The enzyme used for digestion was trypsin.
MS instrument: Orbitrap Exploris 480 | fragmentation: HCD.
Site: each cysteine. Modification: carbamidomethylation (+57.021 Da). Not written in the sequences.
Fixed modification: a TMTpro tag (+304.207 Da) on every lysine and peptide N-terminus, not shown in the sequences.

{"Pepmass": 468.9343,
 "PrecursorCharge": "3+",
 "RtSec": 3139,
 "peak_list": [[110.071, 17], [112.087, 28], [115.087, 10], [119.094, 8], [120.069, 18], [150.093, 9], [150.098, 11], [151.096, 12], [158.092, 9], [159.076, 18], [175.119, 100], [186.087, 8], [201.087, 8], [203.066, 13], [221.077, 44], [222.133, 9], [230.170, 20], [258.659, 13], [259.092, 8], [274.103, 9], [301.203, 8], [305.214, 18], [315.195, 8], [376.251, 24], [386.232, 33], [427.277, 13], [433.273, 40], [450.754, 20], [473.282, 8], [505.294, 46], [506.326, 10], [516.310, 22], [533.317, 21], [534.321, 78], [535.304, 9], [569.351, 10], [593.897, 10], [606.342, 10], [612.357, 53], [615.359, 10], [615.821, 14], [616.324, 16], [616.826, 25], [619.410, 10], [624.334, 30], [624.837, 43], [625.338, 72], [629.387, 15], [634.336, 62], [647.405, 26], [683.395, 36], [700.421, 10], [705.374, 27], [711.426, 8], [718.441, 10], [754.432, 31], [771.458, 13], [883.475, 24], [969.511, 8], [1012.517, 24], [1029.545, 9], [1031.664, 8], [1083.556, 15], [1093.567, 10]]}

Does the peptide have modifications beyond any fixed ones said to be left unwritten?
No modifications to list.

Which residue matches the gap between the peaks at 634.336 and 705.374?
Between the peaks lies a gap of 71.038, matching alanine (A), for which the residue mass is 71.037.

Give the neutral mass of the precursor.
1403.781 Da, which is the difference m/z − 1.00728 multiplied by 3.

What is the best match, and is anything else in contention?
  AEEAAGQLRR (high, 99%)

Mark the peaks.
imm R-NH3	112.087
y1-NH3	158.092
y1	175.119
internal GQ	186.087
internal EA	201.087
internal EE	259.092
tag ion	305.214
y5^2	315.195
b1	376.251
y7^2	386.232
y3-NH3	427.277
y8^2	450.754
b2	505.294
a3	606.342
y5-NH3	612.357
b3-H2O	616.324
y5	629.387
b3	634.336
y6-NH3	683.395
y6	700.421
b4	705.374
y7-NH3	754.432
y7	771.458
y8-NH3	883.475
y9-NH3	1012.517
y9	1029.545

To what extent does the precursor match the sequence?
The expected m/z is 468.9341, making the error +0.4 ppm.

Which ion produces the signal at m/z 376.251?
That's b1 at m/z 376.251, in other words the first residue (A), charge 1+.

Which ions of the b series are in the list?
b1, b2, b3 and b4.